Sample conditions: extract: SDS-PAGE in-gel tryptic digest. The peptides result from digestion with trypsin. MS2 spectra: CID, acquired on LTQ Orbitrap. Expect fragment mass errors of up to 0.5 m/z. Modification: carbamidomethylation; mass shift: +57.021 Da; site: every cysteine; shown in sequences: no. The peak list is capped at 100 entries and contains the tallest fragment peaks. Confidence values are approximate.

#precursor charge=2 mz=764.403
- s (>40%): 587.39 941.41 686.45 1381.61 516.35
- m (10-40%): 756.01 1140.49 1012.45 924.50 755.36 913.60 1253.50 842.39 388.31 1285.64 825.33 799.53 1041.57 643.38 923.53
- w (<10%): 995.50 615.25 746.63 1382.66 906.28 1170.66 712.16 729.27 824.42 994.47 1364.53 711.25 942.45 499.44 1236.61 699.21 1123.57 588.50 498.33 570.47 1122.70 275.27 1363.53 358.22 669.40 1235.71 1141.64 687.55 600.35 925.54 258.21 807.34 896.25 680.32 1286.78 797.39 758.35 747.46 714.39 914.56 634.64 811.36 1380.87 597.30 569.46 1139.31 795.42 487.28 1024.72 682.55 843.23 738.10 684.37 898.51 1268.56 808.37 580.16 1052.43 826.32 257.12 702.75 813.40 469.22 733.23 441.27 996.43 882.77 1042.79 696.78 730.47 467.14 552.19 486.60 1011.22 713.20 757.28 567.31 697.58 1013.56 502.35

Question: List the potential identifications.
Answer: LEDEQNLVAQLQK - 0.99

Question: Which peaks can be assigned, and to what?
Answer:
ion	m/z
y2-17	258.21
y2	275.27
b3	358.22
y3	388.31
y4-18	498.33
y4	516.35
y5	587.39
y5 isotope	588.50
b5-18	597.30
b5	615.25
y11^2	643.38
y6-17	669.40
y6	686.45
y6 isotope	687.55
b6-18	711.25
b6	729.27
prec-18^2	755.36
y7	799.53
b7-18	824.42
b7-17	825.33
b7-17 isotope	826.32
b7	842.39
b7 isotope	843.23
y8	913.60
y8 isotope	914.56
b8-18	923.53
b8-17	924.50
b8-17 isotope	925.54
b8	941.41
b8 isotope	942.45
b9-18	994.47
b9-17	995.50
b9-17 isotope	996.43
b9	1012.45
b9 isotope	1013.56
y9	1041.57
b10-17	1123.57
b10	1140.49
b10 isotope	1141.64
y10	1170.66
b11-18	1235.71
b11-17	1236.61
b11	1253.50
y11	1285.64
y11 isotope	1286.78
b12	1381.61
b12 isotope	1382.66

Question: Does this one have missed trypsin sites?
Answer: Missed cleavages: none.

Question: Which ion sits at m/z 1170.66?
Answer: The ion y10 accounts for m/z 1170.66: the last 10 residues (EQNLVAQLQK), charge 1+.

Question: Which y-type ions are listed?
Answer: y2, y3, y4, y5, y6, y7, y8, y9, y10 and y11.

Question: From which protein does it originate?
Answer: Myosin heavy chain isoform C (MYH, G4V4Y8), residues 1094 to 1106 (shared; other genes: 1).